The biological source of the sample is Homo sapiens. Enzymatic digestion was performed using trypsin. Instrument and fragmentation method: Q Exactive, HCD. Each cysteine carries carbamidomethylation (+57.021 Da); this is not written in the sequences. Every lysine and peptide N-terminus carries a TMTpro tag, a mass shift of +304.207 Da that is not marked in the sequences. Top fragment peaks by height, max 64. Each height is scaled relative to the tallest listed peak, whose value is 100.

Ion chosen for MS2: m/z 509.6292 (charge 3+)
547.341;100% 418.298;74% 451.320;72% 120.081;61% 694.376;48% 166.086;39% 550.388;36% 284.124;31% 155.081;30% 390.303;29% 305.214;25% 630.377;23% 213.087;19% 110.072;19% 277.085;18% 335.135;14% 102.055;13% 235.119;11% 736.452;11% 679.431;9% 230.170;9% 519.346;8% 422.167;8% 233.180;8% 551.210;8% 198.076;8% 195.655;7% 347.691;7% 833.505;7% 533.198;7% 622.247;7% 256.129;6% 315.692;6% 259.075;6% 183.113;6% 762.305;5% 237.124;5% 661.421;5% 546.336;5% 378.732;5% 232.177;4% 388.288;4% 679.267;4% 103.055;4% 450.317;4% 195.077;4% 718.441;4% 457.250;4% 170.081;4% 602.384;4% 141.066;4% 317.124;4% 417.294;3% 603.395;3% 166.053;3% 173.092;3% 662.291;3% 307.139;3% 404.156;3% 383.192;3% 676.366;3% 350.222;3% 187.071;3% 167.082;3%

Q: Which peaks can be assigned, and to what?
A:
102.055: imm E
155.081: internal PG
187.071: internal GE
259.075: internal EM(ox)-H2O
277.085: internal EM(ox)
284.124: internal PGE
305.214: intact tag
383.192: internal PGEV
390.303: a1
418.298: b1
451.320: y1
519.346: a2
547.341: b2
550.388: y2
630.377: b3-CH4SO
661.421: y3-H2O
676.366: b3-H2O
679.431: y3
694.376: b3
718.441: y4-H2O
736.452: y4
833.505: y5

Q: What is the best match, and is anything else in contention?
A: IEM(ox)PGEVK
Match confidence: near certain, 99%
Not ruled out: none

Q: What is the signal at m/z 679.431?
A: The ion y3 gives the peak at m/z 679.431; it corresponds to the last 3 residues (EVK), charge 1+.